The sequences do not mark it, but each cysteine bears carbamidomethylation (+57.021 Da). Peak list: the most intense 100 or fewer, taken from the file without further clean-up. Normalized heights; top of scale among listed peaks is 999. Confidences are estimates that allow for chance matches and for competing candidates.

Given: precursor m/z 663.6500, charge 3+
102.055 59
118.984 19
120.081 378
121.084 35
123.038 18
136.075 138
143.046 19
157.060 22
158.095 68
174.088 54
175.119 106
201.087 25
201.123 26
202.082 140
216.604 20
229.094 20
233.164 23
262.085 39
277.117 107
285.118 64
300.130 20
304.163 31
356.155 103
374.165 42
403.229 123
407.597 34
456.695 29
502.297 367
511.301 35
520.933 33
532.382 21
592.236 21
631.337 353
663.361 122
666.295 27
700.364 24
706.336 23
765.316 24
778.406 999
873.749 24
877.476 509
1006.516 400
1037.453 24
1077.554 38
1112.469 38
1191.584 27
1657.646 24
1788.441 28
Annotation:
y1+ +R 175.119
y2+ +E 304.163
y3+ +V 403.229
y4+ +V 502.297
y5+ +E 631.337
y6+ +F 778.406
y7+ +V 877.476
y8+ +E 1006.516
y9+ +A 1077.554
y10+ +N 1191.584
b2+ +NS 202.082
b4+ +TA 374.165
b10+ 1112.469
y1-NH3+ 158.095
b3-H2O+ 285.118
b4-H2O+ 356.155
a2+ 174.088
internal AE 201.087
internal NN 229.094
internal FE 277.117
internal NNA 300.130
imm(E) 102.055
imm(F) 120.081
imm(Y) 136.075
imm(F) 13C 121.084
Rank 1: NSTAFYNNAEVFEVVER
Chance of being right: 99%
Backbone bonds with an ion: 12 of 16
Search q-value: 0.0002
Source protein: Probable helicase with zinc finger domain (HELZ, P42694)
Protein positions: 914-930
Species: Homo sapiens
Measured neutral mass: 1987.928 Da
Order not fixed by the main ion series: N1-S2, T3-A4, F5-N7

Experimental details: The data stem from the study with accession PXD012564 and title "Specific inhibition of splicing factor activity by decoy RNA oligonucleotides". Material from Homo sapiens was analysed. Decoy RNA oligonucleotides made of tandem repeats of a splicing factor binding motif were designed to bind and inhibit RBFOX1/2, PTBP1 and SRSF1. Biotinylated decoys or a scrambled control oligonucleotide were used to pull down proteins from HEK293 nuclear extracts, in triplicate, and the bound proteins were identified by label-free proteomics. Sample conditions: strain: HEK293; material: nuclear extract; extract: biotinylated RNA oligonucleotide pull-down. Digestion of the proteins employed trypsin. Mass spectrometer used: Q Exactive. These are deconvoluted peaks, so an ion of higher charge, the precursor included, can appear at its 1+ m/z.